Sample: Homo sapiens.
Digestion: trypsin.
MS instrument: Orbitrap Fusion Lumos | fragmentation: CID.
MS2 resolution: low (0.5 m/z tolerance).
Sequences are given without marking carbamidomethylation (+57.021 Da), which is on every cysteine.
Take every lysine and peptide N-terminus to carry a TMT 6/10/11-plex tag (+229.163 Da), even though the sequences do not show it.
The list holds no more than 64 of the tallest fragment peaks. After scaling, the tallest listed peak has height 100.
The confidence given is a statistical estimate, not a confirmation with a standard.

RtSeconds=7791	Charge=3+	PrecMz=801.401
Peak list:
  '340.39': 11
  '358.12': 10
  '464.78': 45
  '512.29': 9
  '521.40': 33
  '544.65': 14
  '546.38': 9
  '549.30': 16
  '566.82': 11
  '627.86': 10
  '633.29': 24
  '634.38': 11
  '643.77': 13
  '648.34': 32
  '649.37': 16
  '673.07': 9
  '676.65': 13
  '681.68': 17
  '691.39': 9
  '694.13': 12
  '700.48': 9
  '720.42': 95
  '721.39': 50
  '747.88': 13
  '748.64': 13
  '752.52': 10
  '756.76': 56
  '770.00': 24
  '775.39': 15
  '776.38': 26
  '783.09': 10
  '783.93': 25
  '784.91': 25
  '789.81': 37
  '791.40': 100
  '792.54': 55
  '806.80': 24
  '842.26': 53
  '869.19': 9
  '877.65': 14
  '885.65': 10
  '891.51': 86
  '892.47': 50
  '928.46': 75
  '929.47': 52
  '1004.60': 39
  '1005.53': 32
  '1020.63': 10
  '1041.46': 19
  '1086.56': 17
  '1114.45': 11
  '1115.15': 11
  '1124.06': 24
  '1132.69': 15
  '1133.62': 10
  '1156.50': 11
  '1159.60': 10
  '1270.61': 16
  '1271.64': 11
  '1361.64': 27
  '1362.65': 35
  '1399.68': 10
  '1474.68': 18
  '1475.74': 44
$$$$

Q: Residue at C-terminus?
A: It is arginine (R).

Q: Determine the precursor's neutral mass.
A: Computed: 2401.181 Da. Method: (m/z − 1.00728) × 3.

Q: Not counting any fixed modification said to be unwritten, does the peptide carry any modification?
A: No reportable modification.

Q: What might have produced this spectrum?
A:
#1 DGFVQDIQNDIHASSSLNGR | 99%

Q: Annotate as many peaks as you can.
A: y8+ at 791.40 | y7+ at 720.42 | b6+ at 891.51 | y9+ at 928.46 | y14++ at 756.76 | y8+ M+1 at 792.54 | b13++ at 842.26 | y9+ M+1 at 929.47 | y7+ M+1 at 721.39 | b6+ M+1 at 892.47 | y9++ at 464.78 | b7+ at 1004.60 | y10++ at 521.40 | b4+ at 648.34 | b10+ at 1361.64 | b5+ at 776.38 | b12++ at 806.80 | y6+ at 633.29 | y10+ at 1041.46 | b11+ at 1474.68 | y12+ at 1270.61 | b3+ at 549.30 | b4+ M+1 at 649.37 | b8+ at 1132.69 | b19++ at 1114.45 | y11+ at 1156.50 | y6+ M+1 at 634.38 | y12+ M+1 at 1271.64 | b14++ at 885.65 | b8+ M+1 at 1133.62 | y10-H2O++ at 512.29 | y5+ at 546.38

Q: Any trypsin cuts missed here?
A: Count: 0.